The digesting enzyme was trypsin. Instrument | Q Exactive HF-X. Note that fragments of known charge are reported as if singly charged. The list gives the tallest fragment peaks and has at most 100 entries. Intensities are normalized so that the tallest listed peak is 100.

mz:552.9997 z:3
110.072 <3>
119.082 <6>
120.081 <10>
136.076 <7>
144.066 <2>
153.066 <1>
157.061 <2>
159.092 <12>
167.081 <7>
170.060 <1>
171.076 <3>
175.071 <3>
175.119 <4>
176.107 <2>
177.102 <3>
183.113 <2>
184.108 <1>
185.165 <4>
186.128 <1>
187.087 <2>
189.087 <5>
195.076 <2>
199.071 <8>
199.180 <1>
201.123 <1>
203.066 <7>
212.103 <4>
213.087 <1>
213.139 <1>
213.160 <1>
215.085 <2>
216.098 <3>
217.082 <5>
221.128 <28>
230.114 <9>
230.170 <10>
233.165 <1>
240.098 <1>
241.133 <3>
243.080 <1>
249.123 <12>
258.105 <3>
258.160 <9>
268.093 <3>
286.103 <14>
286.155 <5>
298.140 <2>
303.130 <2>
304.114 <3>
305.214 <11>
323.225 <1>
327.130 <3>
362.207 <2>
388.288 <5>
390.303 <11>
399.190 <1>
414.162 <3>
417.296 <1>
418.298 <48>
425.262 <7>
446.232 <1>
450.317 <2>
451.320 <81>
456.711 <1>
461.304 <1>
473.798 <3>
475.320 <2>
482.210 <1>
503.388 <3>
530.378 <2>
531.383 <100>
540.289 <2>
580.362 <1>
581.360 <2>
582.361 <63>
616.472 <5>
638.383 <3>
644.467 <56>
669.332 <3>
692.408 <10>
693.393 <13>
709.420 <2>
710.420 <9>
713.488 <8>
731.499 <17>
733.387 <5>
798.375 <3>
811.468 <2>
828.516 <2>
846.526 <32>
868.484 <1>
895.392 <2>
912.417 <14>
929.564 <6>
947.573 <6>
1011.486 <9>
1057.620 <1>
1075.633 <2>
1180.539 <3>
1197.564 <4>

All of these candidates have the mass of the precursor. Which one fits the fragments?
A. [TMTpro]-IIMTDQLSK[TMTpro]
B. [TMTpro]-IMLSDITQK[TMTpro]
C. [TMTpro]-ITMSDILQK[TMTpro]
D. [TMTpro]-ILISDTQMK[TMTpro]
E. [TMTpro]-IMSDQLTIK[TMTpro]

[TMTpro]-ILISDTQMK[TMTpro], candidate D. Count of matched b and y ions: 3 for A, 2 for B, 2 for C, 11 for D and 2 for E.

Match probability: 99%
Interpreted peaks: 175.071 = int. SD-CO, 183.113 = int. IS-H2O, 189.087 = int. DT-CO, 199.071 = int. DT-H2O, 201.123 = int. IS, 203.066 = int. SD, 212.103 = int. TQ-H2O, 217.082 = int. DT, 230.114 = int. TQ, 286.103 = int. SDT-H2O, 304.114 = int. SDT, 305.214 = cleaved tag, 390.303 = a1, 418.298 = b1, 451.320 = y1, 503.388 = a2, 531.383 = b2, 582.361 = y2, 616.472 = a3, 644.467 = b3, 692.408 = y3-H2O, 693.393 = y3-NH3, 710.420 = y3, 713.488 = b4-H2O, 731.499 = b4, 811.468 = y4, 828.516 = b5-H2O, 846.526 = b5, 929.564 = b6-H2O, 947.573 = b6, 1057.620 = b7-H2O, 1075.633 = b7